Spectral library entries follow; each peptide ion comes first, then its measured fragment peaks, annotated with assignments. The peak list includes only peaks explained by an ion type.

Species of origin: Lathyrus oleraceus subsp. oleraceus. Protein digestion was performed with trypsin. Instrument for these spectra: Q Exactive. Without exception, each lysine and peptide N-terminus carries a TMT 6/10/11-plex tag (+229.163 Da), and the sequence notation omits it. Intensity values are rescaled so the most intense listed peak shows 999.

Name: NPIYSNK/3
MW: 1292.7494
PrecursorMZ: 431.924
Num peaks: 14
136.076 268 imm. Y
230.170 315 tag ion
316.218 123 a1
344.213 999 b1
376.275 111 y1
441.266 197 b2
473.291 44 y2-17
490.319 139 y2
526.355 242 a3
554.350 134 b3
577.350 150 y3
717.411 14 b4
722.403 19 y4-18
740.413 76 y4
Chance of being right: 0.99

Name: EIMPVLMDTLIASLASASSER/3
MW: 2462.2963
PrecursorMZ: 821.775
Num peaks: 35
159.077 34 int. AS
169.134 64 int. PV-28
175.119 119 y1
197.129 46 int. PV
217.082 59 int. DT
217.137 46 int. IM-28
230.170 65 tag ion
245.132 46 int. IM
247.075 51 int. MD
254.150 43 int. IAS-18
272.160 36 int. IAS
330.111 136 int. MDT-18
348.122 37 int. MDT
359.213 92 b1
360.158 61 int. LMD
391.193 41 y3
444.303 34 a2
472.297 203 b2
478.226 59 y4
549.263 64 y5
603.337 595 b3
636.294 136 y6
700.389 242 b4
707.332 203 y7
771.464 76 a5
799.458 999 b5
884.547 36 a6
907.448 172 y9
912.543 787 b6
978.485 268 y10
1043.586 67 b7
1091.569 95 y11
1158.614 48 b8
1241.646 74 b9-18
1259.660 91 b9
Chance of being right: 0.99

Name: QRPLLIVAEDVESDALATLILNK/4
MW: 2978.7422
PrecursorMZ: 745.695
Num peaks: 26
215.139 13 int. TL
229.118 11 int. VE
230.170 102 tag ion
376.275 102 y1
419.280 12 b5(2+)
473.292 19 y2-17
490.319 156 y2
586.378 12 y3-17
603.403 136 y3
716.487 104 y4
829.570 20 y5
930.621 13 y6
950.633 60 b6
1021.710 18 a7
1049.708 122 b7
1120.747 119 b8
1249.784 130 b9
1346.793 18 b10-18
1364.806 999 b10
1435.881 24 a11
1463.888 274 b11
1592.921 205 b12
1661.943 35 b13-18
1776.963 50 b14-18
1794.980 450 b14
1866.015 150 b15
Chance of being right: 0.99